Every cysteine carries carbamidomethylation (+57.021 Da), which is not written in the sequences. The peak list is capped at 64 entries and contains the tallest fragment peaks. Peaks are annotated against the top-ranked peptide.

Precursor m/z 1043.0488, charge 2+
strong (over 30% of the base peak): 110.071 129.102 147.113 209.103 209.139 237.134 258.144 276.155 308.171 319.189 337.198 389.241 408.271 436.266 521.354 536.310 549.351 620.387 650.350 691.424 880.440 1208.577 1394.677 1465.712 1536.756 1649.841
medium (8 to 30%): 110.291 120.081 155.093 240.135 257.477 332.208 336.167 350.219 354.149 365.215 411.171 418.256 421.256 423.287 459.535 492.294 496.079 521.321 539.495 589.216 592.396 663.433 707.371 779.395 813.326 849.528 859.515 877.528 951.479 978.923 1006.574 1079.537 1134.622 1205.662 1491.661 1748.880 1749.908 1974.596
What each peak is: H immonium = 110.07, F immonium = 120.08, y1-18 = 129.10, y1 = 147.11, int AH = 209.10, int HV-28 = 209.14, int HV = 237.13, y2-18 = 258.14, y2 = 276.16, int AHV = 308.17, b3-18 = 319.19, b3 = 337.20, int HVL = 350.22, y3 = 389.24, a4 = 408.27, b4-18 = 418.26, int AHVL = 421.26, b4 = 436.27, a5 = 521.35, y4 = 536.31, b5 = 549.35, a6 = 592.40, b6 = 620.39, y5 = 650.35, a7 = 663.43, b7 = 691.42, y6 = 779.40, a9 = 849.53, b9-18 = 859.52, b9 = 877.53, y7 = 880.44, y8 = 951.48, b10 = 1006.57, y9 = 1079.54, b11 = 1134.62, b12 = 1205.66, y10 = 1208.58, y12 = 1394.68, y13 = 1465.71, y14 = 1536.76, y15 = 1649.84
Top hit: KAHVLAASVEQATENFLEK (confidence 0.80) / KAHVLAASVEQATQ(+0.98)NFLEK (confidence 0.05)
The evidence is split between these peptides.

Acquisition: The analysed material came from Homo sapiens. The sample: clinical group: histologically normal; time: adult; material: liver; extract: basic reversed-phase peptide fractionation; method: basic reversed-phase fractionation, LTQ Orbitrap Elite; fraction: 11. Digestion enzyme: trypsin. These are HCD spectra.